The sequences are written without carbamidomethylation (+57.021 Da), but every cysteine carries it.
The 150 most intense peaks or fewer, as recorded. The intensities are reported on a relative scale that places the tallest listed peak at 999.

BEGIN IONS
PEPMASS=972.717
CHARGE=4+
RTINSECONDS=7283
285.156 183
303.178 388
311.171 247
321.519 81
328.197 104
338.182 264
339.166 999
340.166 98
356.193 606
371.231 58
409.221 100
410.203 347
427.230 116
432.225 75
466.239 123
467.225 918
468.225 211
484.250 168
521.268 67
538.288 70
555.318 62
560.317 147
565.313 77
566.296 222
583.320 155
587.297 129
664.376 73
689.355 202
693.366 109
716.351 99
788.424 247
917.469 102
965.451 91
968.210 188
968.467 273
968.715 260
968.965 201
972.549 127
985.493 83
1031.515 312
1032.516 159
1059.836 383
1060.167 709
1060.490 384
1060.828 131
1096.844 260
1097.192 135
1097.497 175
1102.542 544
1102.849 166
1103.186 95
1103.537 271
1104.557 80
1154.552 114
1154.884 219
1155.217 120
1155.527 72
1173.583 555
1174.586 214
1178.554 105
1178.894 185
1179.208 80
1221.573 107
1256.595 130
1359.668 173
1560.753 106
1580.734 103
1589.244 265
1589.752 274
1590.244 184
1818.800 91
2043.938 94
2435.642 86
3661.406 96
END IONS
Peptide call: QVQAGVQPETWTSGDRVATSTEEAWAANEVEKEQR
Certainty: very likely, 90%
PTMs: none; Molecular formula: C164H255N49O61; Matched intensity: 77%; Bond coverage: 15 of 34; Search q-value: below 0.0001; From protein: Uncharacterized protein (LtaPh_2209500, A0A640KGX4); Species: Leishmania tarentolae; Precursor neutral mass: 3886.839 Da; Order taken from the database: Q1-Q3, P8-A24, Q34-R35
Peak labels:
- b3-17, 339.17
- b5-17, 467.23
- y28(3+) 13C, 1060.17
- b3, 356.19
- y10, 1173.58
- y9, 1102.54
- y2, 303.18
- y28(3+), 1059.84
- b4-17, 410.20
- y8, 1031.52
- y28(2+) 13C, 1589.75
- precursor-17(4+), 968.47
- y9 13C, 1103.54
- y28(2+), 1589.24
- b3-18, 338.18
- precursor-17(4+) 13C, 968.72
- y6, 788.42
- b6-17, 566.30
- y31(3+) 13C, 1154.88
- y10 13C, 1174.59
- b5-17 13C, 468.23
- y5, 689.36
- precursor-17(4+) 13C2, 968.97
- precursor-18(4+), 968.21
- y28(2+) 13C2, 1590.24
- internal GVQ, 285.16
- y11, 1359.67
- b5, 484.25
- y8 13C, 1032.52
- b6, 583.32
- y4, 560.32
- b24-17(2+), 1256.60
- y10(2+), 587.30
- b5-18, 466.24
- y31(3+) 13C2, 1155.22
- b4, 427.23
- y31(3+), 1154.55
- b7-18, 693.37
- a3, 328.20
- y28-17(2+), 1580.73
- y7, 917.47
- b4-18, 409.22
- b3-17 13C, 340.17
- b6-18, 565.31
- y3, 432.23

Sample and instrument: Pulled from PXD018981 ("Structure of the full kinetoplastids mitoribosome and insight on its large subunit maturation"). The study covers Leishmania tarentolae and Trypanosoma cruzi cruzi. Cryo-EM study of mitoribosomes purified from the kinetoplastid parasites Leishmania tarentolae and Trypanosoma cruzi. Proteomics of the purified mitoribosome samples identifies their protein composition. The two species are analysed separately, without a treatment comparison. The proteins had been digested by trypsin. Spectra from Q Exactive.